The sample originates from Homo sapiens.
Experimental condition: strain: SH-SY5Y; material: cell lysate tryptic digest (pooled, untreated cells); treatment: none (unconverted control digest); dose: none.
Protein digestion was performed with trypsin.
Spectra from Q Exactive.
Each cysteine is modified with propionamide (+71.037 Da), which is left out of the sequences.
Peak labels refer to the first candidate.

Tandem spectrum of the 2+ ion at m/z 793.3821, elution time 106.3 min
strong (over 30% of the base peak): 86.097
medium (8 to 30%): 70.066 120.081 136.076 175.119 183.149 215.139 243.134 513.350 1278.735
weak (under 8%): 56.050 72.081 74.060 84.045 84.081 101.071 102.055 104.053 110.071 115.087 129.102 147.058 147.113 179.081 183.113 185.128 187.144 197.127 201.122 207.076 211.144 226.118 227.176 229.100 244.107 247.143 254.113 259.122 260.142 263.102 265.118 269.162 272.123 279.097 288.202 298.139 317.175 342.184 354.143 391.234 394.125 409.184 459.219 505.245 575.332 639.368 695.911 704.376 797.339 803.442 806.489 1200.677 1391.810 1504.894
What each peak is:
* 86.097 = imm. L/I
* 243.134 = b2
* 215.139 = a2
* 136.076 = imm. Y
* 120.081 = imm. F
* 175.119 = y1
* 72.081 = imm. V
* 102.055 = imm. E
* 704.376 = y5
* 394.125 = internal-YDD
* 575.332 = y4
* 84.045 = imm. E-H2O
* 803.442 = y6
* 288.202 = y2
* 279.097 = internal-YD
* 227.176 = internal-LL
* 263.102 = internal-DF
* 247.143 = internal-FV
Sequence: IEYDDFVECLLR, high
Mods: only the fixed ones
Theoretical neutral mass: 1584.7494 Da
Mass error: +0.2 ppm
Matched intensity: 57%
Bond coverage: 6 of 11
Protein's organism: Homo sapiens
Observed mass: 1584.750 Da
Order not shown by the fragments: I1-E2, Y3-F6, C9-L10